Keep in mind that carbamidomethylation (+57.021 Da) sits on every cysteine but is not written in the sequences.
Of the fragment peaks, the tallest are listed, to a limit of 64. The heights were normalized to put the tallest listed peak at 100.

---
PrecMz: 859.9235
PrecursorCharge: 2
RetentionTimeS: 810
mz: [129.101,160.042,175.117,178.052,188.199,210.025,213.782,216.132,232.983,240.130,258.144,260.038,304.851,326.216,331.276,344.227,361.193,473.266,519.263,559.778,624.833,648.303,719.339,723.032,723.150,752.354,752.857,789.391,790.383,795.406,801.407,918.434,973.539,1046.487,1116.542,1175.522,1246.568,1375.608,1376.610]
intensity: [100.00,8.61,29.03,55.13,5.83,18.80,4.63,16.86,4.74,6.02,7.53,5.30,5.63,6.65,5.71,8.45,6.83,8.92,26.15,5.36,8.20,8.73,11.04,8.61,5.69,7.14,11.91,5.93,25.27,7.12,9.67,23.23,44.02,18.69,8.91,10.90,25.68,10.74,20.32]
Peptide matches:
1) SKKEAEQQAAESAWR [0.99]
Modifications: none; Precursor error: -3.4 ppm; Share of listed intensity explained: 46%; Backbone bonds with an ion: 12 of 14; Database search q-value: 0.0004; Source protein: Ribonuclease 3 (rnc, Q9ZBQ7); Species: Streptomyces coelicolor; Observed mass: 1717.832 Da; Order taken from the database: S1-K2, S12-A13
Assigned peaks: y1 175.117, y4 519.263, y11 1246.568, y7 790.383, y8 918.434, y9 1046.487, b2 216.132, y13(2+)+i 752.857, y6 719.339, y10 1175.522, y12 1375.608, b7 801.407, b4 473.266, y5 648.303, b3 344.227, KE internal 258.144, y13(2+) 752.354, y2 361.193, b3-H2O 326.216, KE-H2O internal 240.130

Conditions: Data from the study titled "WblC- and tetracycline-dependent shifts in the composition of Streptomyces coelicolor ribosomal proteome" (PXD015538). The analysed material came from Streptomyces coelicolor A3(2). The study tests whether the antibiotic-responsive transcription factor WblC (WhiB7) changes the protein composition of ribosomes during tetracycline stress in Streptomyces coelicolor. 70S ribosome fractions from untreated wild type, tetracycline-treated wild type and tetracycline-treated ΔwblC cells were compared by label-free quantitative proteomics. The sample: strain: A3(2); material: 70S ribosome fraction; genotype: wblC deletion mutant; treatment: tetracycline; dose: 0.25 µg/ml; time: 2 h. Digestion: trypsin. Fragmentation: HCD; instrument: Q Exactive.